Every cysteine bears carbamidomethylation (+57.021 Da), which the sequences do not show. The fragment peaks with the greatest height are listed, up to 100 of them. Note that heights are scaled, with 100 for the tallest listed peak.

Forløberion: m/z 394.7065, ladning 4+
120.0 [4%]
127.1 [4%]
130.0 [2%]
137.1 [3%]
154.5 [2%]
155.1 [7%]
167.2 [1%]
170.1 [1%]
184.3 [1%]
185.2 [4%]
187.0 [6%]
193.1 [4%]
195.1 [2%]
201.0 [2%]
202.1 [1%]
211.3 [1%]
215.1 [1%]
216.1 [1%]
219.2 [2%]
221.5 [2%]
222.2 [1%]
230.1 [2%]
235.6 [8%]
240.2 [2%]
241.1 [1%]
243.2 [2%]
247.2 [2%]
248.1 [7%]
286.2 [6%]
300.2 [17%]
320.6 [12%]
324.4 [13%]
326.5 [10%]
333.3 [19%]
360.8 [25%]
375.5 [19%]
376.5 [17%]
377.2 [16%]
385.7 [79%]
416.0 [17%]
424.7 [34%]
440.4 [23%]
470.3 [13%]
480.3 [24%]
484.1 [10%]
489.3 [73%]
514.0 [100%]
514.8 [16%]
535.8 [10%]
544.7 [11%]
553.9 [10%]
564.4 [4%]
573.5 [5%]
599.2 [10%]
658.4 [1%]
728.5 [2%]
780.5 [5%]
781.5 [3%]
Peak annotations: 185.2 -> y1 | 484.1 -> y3 | 360.8 -> y5^2 | 424.7 -> y6^2 | 489.3 -> y7^2 | 326.5 -> y7^3 | 553.9 -> y8^2 | 470.3 -> b4 | 235.6 -> b4^2 | 599.2 -> b5 | 300.2 -> b5^2 | 728.5 -> b6 | 544.7 -> y8-H2O^2 | 248.1 -> b2-H2O | 120.0 -> Imm-F
Sequence: K[Label:13C(6)15N(2)]EFGEEQVHIWR[Label:13C(6)15N(4)]
Est. probability: 99%
Modified residues: a heavy SILAC label on K1 and a heavy SILAC label on R12; Molecular formula: C59[13C]12H104N14[15N]6O20; Theoretical neutral mass: 1574.7960 Da; Explained intensity: 35%; Bond coverage: 6 of 11; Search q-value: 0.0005; Protein match: 2,3-bisphosphoglycerate-dependent phosphoglycerate mutase (gpmA, A6QJQ5); Residues: 103-114

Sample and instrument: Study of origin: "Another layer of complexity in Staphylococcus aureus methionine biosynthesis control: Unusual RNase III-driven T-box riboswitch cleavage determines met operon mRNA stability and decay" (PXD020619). Sample from Staphylococcus aureus subsp. aureus str. Newman. Conditions of this sample: strain: Newman; material: cells; medium: chemically defined medium without methionine; treatment: methionine addition after methionine deprivation; dose: 10 mM methionine. Protein digestion was performed with trypsin. MS2 resolution: low (0.5 m/z tolerance).